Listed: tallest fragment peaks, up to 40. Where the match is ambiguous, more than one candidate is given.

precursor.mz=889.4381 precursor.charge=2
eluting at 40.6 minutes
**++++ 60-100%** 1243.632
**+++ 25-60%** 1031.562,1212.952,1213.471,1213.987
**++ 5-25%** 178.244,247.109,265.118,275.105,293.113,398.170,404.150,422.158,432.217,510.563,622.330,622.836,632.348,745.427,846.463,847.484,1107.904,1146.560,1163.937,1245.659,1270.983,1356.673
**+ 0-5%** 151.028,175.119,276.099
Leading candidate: EYELPDGQTITVGAER
Certainty: 0.99
Alternative assignments: -
Modifications: none | Mass error: +4.9 ppm | Matched intensity: 57% | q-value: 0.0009 | Precursor neutral mass: 1776.862 Da
Peak annotations: 175.12 is y(1), 432.22 is y(4), 632.35 is y(6), 745.43 is y(7), 846.46 is y(8), 1031.56 is y(10), 1146.56 is y(11), 1243.63 is y(12), 293.11 is b(2), 422.16 is b(3), 275.11 is b(2)-H2O, 404.15 is b(3)-H2O, 265.12 is a(2), 398.17 is internal PDGQ

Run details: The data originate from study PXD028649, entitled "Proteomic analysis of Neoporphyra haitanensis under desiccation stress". Sample from Pyropia haitanensis. Sample conditions: material: thalli; treatment: hydrated (control). Proteins were proteolysed with trypsin. These are HCD spectra acquired on Orbitrap Fusion Lumos.